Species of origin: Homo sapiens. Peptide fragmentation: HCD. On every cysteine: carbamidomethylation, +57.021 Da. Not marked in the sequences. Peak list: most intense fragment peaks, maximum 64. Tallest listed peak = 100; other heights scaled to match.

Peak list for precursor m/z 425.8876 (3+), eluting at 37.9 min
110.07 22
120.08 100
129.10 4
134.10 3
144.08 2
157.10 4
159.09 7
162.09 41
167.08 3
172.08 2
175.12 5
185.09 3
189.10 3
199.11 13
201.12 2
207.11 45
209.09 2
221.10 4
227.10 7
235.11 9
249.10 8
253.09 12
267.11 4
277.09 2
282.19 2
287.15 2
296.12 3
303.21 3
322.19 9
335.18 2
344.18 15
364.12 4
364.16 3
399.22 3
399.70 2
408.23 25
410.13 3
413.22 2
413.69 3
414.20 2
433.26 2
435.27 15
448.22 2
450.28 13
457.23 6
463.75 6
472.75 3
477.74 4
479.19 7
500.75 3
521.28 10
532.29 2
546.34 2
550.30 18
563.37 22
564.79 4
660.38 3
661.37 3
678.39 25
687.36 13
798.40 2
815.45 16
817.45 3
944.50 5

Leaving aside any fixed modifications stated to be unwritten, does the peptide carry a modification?
No, there is none to report.

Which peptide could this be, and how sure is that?
FSPEHDIFRK
How sure: 0.99
Other candidates: -

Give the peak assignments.
- 110.07: imm H
- 120.08: imm F
- 129.10: y1-H2O
- 157.10: internal-SP-CO
- 167.08: internal-SP-H2O
- 185.09: internal-SP
- 199.11: internal-PE-CO
- 207.11: a2
- 209.09: internal-PE-H2O
- 227.10: internal-PE
- 235.11: b2
- 249.10: internal-EH-H2O
- 253.09: internal-HD
- 267.11: internal-EH
- 282.19: y4^2
- 303.21: y2
- 364.16: internal-PEH
- 399.22: y6-H2O^2
- 408.23: y6^2
- 413.69: b7^2
- 433.26: y3-NH3
- 450.28: y3
- 463.75: y7-H2O^2
- 472.75: y7^2
- 479.19: internal-PEHD
- 521.28: y8^2
- 532.29: internal-DIFR
- 546.34: y4-NH3
- 563.37: y4
- 564.79: y9^2
- 660.38: y5-H2O
- 678.39: y5
- 815.45: y6
- 944.50: y7